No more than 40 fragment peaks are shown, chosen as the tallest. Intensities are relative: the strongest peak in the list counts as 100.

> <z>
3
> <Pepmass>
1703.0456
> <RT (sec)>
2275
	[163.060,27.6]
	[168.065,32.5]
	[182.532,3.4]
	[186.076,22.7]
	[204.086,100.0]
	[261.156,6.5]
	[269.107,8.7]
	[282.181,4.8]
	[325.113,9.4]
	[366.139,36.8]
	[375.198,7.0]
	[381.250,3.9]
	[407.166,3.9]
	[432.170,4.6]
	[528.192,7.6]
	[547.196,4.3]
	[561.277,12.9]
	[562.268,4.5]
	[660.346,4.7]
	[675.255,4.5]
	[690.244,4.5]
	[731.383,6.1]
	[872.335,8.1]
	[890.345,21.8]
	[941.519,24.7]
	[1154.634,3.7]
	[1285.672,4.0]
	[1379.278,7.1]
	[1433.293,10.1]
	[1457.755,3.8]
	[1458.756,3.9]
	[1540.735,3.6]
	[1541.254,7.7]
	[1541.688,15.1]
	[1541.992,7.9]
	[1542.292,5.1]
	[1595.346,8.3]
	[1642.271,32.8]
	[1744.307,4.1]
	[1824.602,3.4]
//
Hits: {"MHYDQSQPPYYNVTAMNVPIAVWNGGK, glycosylated (about 2027 Da of glycan, composition uncertain)": "90%"}
Observed mass: 5106.115 Da
Peak identities: oxonium HexNAc-2H2O at 168.065, oxonium HexNAc-H2O at 186.076, oxonium HexNAc at 204.086, y_3 at 261.156, b_2 at 269.107, int PIA at 282.181, oxonium HexHexNAc at 366.139, y_4 at 375.198, int VPIA at 381.250, b_3 at 432.170, oxonium Hex2HexNAc at 528.192, b_4 at 547.196, y_5 at 561.277, y_6 at 660.346, b_5 at 675.255, y_7 at 731.383, b_7-H2O at 872.335, b_7 at 890.345, y_9 at 941.519, y_11 at 1154.634, y_12 at 1285.672, y_14 at 1457.755, y_14 13C at 1458.756, Y0^2 at 1540.735, Y1^2 at 1642.271

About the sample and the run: The digesting enzyme was trypsin. Method used for fragmentation: HCD.